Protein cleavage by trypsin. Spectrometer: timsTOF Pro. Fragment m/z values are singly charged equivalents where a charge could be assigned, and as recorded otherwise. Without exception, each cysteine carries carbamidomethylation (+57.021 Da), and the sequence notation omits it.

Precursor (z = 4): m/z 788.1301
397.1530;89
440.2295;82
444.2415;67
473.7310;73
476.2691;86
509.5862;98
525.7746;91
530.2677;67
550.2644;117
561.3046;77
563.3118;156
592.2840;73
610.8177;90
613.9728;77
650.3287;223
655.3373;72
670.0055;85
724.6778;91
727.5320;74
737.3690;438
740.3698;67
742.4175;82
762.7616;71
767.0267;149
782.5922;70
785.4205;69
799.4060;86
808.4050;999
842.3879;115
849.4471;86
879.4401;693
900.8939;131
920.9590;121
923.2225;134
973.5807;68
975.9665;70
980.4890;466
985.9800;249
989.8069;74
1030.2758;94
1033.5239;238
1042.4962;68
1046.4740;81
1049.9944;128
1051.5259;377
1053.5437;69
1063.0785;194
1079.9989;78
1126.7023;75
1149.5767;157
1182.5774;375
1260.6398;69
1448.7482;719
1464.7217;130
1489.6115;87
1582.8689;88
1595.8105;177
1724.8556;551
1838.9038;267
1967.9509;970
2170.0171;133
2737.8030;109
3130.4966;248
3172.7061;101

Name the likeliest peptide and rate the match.
1. DIKEKLCYVALDFENEMATAASSSSLEK (high)

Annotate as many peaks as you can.
808.41: y8, 1967.95: b16, 1448.75: b12, 879.44: y9, 1724.86: b14, 980.49: y10, 737.37: y7, 1051.53: y11, 1182.58: y12, 1838.90: b15, 1033.52: y11-H2O, 650.33: y6, 1595.81: b13, 1149.58: b9, 563.31: y5, 2170.02: b18, 1049.99: b17(2+), 842.39: y16-H2O(2+), 525.77: b8(2+), 610.82: b10(2+), 476.27: y4, 440.23: y9(2+), 975.97: b16-NH3(2+), 444.24: b7(2+)

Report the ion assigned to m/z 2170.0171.
m/z 2170.0171 represents b18, namely the first 18 residues (DIKEKLCYVALDFENEMA), charge 1+.

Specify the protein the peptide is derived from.
Actin, alpha skeletal muscle (ACTA1, P68133), residues 213 to 240 (not unique: other genes encoding it, 3).

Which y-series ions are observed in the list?
y4, y5, y6, y7, y8, y9, y10, y11 and y12.

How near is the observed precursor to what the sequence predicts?
m/z (calc) = 788.1309; error = -1.0 ppm.